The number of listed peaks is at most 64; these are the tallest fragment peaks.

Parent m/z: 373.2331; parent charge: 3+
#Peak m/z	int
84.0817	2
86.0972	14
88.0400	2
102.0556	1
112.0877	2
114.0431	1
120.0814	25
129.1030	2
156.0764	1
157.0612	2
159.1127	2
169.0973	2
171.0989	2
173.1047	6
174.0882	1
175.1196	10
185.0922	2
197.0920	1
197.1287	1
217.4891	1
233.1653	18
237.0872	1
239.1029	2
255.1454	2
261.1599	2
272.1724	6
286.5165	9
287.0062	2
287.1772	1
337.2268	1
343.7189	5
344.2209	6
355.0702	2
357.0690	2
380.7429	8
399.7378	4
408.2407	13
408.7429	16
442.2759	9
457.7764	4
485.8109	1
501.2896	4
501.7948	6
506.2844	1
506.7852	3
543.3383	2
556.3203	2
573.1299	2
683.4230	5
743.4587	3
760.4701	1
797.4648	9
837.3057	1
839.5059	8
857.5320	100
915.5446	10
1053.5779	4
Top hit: FLPSITRKR - firm
Mods: none
Precursor mass error: +0.6 ppm
Explained intensity: 65%
Bond coverage: 6 of 8
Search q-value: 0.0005
Taxon: Homo sapiens
Order taken from the database: I5-R7
Assigned peaks: 84.0817 is K-NH3 immonium, 86.0972 is L/I immonium, 112.0877 is R-NH3 immonium, 120.0814 is F immonium, 175.1196 is y1+, 185.0922 is int. PS, 233.1653 is a2+, 261.1599 is b2+, 272.1724 is y4-NH3++, 286.5165 is y7+++, 337.2268 is y5++, 380.7429 is y6++, 408.2407 is b7++, 485.8109 is y8++, 543.3383 is y4-NH3+, 683.4230 is int. PSITRK, 743.4587 is y6-NH3+, 797.4648 is b7-H2O+, 857.5320 is y7+

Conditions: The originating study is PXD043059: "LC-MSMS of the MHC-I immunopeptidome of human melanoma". The sample was taken from Homo sapiens. Conditions of this sample: extract: MHC class I immunoprecipitated peptides. No protease digestion was performed before the peptides were measured. The instrument used was orbitrap.